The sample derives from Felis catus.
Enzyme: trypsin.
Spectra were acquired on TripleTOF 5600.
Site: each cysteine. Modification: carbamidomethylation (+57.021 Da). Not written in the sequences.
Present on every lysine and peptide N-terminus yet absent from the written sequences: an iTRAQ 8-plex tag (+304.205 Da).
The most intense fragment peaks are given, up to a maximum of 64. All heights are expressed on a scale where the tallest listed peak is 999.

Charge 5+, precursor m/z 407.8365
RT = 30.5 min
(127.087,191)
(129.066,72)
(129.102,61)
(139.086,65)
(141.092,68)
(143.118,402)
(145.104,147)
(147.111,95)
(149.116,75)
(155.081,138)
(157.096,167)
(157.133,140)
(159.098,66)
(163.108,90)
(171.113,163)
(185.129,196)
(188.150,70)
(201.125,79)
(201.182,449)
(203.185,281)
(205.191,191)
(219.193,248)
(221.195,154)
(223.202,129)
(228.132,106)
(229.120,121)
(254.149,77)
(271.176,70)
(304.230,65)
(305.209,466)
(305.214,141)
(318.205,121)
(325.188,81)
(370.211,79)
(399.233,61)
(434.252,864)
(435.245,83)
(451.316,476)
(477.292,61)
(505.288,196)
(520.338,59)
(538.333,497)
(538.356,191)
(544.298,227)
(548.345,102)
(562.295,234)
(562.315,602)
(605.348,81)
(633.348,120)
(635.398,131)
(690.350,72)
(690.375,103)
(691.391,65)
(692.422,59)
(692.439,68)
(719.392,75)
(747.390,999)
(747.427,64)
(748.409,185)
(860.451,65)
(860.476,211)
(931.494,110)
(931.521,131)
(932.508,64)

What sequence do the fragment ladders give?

Precursor (5+) at m/z 407.8365: neutral mass 2034.146 Da.

y-ion ladder, read starting at the C-terminus, from H2O plus a proton (19.018):
y1 451.316: +432.298 = K(+304.21)
y2 538.356: +87.040 = S
y3 635.398: +97.042 = P
y4 692.422: +57.024 = G
Step from the last y ion to MH+: 1342.73 = residues not identified by this step

Take a proton (1.007) as the start and read the b series from the N-terminus:
b1 434.252: +433.245 = E with the terminal +304.21
b2 505.288: +71.036 = A
b3 562.315: +57.027 = G
b4 633.348: +71.033 = A
b5 690.375: +57.027 = G
b6 747.390: +57.015 = G
b7 860.476: +113.086 = L/I
b8 931.521: +71.045 = A

From b 931.521, y 692.422 and the neutral mass: 412.22 = residues not identified by this step

The steps fix EAGAGGLA<gap 412.22>GPSK, where a mass stands for residues that they leave open. L stands for leucine or isoleucine, which have the same mass.

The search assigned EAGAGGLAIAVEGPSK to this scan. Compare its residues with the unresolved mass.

IAVE weighs 412.232, for the gap of 412.22.
The peptide's calculated mass is 2034.157 Da.

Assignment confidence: 0.99
Assigned peaks: 127.087: int(GP-CO), 129.066: int(AG), 143.118: int(GL-CO), 155.081: int(GP), 157.133: int(LA-CO), 171.113: int(GL), 185.129: int(LA), 228.132: int(GGL), 229.120: int(VE), 305.209: whole tag, 318.205: y3++, 434.252: b1+, 451.316: y1+, 477.292: a2+, 505.288: b2+, 520.338: y2-H2O+, 538.356: y2+, 544.298: b3-H2O+, 562.315: b3+, 633.348: b4+, 635.398: y3+, 690.375: b5+, 692.422: y4+, 719.392: a6+, 747.390: b6+, 860.476: b7+, 931.521: b8+